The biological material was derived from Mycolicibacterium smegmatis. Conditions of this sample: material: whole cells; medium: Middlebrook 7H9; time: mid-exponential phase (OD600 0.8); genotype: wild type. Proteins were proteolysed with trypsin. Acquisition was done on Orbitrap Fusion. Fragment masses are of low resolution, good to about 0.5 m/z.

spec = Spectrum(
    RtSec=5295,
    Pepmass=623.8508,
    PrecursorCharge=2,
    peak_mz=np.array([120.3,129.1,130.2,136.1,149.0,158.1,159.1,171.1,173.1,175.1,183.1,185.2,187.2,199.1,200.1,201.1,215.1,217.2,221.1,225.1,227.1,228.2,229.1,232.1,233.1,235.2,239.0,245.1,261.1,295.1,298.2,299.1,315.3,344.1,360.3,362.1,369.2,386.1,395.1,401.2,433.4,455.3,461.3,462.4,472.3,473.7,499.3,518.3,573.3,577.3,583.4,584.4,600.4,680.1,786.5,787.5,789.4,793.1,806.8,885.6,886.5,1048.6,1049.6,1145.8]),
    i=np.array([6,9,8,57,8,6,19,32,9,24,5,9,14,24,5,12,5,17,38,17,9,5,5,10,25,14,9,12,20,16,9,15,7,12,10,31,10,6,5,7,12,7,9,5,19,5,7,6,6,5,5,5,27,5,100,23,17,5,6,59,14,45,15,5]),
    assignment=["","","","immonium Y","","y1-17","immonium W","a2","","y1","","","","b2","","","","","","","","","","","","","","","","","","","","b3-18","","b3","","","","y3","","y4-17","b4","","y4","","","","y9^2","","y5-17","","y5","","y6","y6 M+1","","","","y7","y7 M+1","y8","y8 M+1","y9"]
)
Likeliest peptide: TPYVWQALIR
Confidence: 99%
Next best: none close
Theoretical neutral mass: 1245.6870 Da; Error: +0.0 ppm; Explained intensity: 56%; Backbone bonds with an ion: 8 of 9; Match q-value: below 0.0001; Source protein: Glucosidase (MSMEG_0502, A0QPS6); Residues: 13-22; Neutral mass: 1245.687 Da; Order not shown by the fragments: none